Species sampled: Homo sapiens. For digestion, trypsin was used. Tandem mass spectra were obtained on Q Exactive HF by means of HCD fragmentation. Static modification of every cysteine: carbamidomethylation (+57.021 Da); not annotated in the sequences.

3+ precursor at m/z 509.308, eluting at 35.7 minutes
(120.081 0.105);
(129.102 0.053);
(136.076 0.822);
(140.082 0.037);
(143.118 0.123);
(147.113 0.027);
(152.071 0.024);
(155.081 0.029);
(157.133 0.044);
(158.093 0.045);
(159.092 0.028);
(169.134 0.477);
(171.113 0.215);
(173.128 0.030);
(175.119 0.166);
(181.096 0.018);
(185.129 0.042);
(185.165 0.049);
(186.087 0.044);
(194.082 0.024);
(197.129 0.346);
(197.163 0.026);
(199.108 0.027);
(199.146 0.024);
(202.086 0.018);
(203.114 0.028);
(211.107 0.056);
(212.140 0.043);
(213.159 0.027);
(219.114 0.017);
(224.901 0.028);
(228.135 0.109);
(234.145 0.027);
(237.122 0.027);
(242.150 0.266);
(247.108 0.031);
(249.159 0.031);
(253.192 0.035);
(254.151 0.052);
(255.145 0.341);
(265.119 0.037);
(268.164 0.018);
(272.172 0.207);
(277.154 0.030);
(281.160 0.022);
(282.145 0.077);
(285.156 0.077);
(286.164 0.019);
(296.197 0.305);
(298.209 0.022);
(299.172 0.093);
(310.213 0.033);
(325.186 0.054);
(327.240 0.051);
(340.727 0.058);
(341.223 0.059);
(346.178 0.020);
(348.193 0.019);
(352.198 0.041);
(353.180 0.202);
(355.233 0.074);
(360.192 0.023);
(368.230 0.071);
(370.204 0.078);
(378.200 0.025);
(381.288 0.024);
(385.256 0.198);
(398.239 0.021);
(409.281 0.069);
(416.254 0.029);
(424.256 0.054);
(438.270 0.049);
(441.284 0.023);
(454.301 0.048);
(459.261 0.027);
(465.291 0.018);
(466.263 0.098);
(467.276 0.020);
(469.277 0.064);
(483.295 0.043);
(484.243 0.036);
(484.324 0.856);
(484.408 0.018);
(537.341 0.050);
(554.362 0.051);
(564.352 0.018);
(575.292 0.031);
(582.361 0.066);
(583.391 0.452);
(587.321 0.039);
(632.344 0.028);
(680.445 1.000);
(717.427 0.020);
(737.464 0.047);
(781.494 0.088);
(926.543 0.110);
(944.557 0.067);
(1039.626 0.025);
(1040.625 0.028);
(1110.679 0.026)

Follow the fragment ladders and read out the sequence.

Neutral mass 1524.902 Da (precursor m/z 509.308, 3+).

y series, C-terminal residue first, counted from water plus a proton (19.018):
y1 175.119: +156.101 = R
y2 272.172: +97.053 = P
y3 385.256: +113.084 = L/I
y4 484.324: +99.068 = V
y5 583.391: +99.067 = V
y6 680.445: +97.054 = P
y7 781.494: +101.049 = T
y8 944.557: +163.063 = Y
Beyond the last y ion, up to the whole peptide (MH+): 581.35 = a stretch that the mass alone does not identify

Stepping through the b ions from the N-terminus, beginning from a proton (1.007):
b2 228.135: +227.128 = a gap that fits A + R, or L/I + N, or Q + V (order open)
b3 285.156: +57.021 = G
b4 398.239: +113.083 = L/I
b5 469.277: +71.038 = A
b6 582.361: +113.084 = L/I

Result: (227.128 Da)GLALYTPVVLPR, incomplete where a mass is shown. L stands for leucine or isoleucine, which have the same mass.

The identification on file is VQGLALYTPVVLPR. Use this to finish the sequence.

- VQ: calculated 227.127, observed 227.128
Whole peptide: calculated 1524.903 Da, measured 1524.902.

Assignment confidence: high
Fragment matches:
680.45 y6
484.32 y4
136.08 Y immonium
169.13 internal PV-CO
583.39 y5
197.13 internal PV
255.15 y2-NH3
296.20 internal PVV
242.15 internal GLA
171.11 internal GL
272.17 y2
385.26 y3
175.12 y1
143.12 internal GL-CO
926.54 y8-H2O
228.14 b2
299.17 internal QGL
781.49 y7
285.16 b3
355.23 internal GLAL
368.23 y3-NH3
409.28 internal PVVL
944.56 y8
582.36 b6
469.28 b5
340.73 y6^2+
211.11 b2-NH3
554.36 a6
185.17 internal VL-CO
158.09 y1-NH3
157.13 internal LA-CO
186.09 internal QG
185.13 internal LA
265.12 internal YT
310.21 internal VLP
249.16 internal LY-CO
247.11 internal YT-H2O
277.15 internal LY
1040.63 y9-H2O M+1
199.11 internal TP
213.16 internal VL
237.12 internal YT-CO
1039.63 y9-H2O
378.20 internal LYT
199.15 internal VV
360.19 internal LYT-H2O
441.28 a5
398.24 b4
348.19 internal ALY
564.35 b6-H2O
181.10 internal TP-H2O